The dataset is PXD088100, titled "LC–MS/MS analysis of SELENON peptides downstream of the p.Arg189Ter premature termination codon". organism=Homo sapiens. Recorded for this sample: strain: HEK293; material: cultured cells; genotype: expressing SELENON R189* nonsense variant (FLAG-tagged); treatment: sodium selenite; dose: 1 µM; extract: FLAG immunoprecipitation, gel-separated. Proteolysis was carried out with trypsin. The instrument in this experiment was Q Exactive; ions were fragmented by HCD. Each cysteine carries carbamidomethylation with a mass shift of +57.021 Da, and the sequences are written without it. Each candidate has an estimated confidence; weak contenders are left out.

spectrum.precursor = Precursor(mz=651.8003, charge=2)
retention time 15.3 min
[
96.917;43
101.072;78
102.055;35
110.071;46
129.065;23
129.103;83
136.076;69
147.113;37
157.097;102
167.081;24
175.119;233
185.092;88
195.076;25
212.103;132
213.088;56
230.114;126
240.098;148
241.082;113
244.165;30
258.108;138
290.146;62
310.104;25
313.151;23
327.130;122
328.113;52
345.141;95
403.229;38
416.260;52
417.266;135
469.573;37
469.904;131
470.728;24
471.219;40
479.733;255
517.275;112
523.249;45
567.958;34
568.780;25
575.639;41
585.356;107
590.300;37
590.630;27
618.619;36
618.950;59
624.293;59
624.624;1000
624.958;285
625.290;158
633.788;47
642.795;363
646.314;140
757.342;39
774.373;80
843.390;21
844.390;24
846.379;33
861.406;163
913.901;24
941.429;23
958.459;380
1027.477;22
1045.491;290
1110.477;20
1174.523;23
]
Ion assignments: 101.072 is a1 | 102.055 is immonium E | 157.097 is internal-SP-CO | 167.081 is internal-SP-H2O | 175.119 is y1 | 185.092 is internal-SP | 230.114 is a2 | 240.098 is b2-H2O | 241.082 is b2-NH3 | 258.108 is b2 | 290.146 is y2 | 313.151 is internal-PSQ | 327.130 is b3-H2O | 328.113 is b3-NH3 | 345.141 is b3 | 403.229 is y3 | 470.728 is y8-H2O^2 | 471.219 is y8-NH3^2 | 479.733 is y8^2 | 517.275 is y4 | 523.249 is y9^2 | 642.795 is p-H2O^2 | 646.314 is y5 | 757.342 is y6-NH3 | 774.373 is y6 | 843.390 is y7-H2O | 861.406 is y7 | 941.429 is y8-NH3 | 958.459 is y8 | 1027.477 is y9-H2O | 1045.491 is y9 | 1110.477 is b10-H2O | 1174.523 is y10
Best match: QESPSQENIDR
Confidence: 99%
Modifications: none | Bonds covered: 10 of 10 | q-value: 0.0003 | Species: Homo sapiens | Order taken from the database: none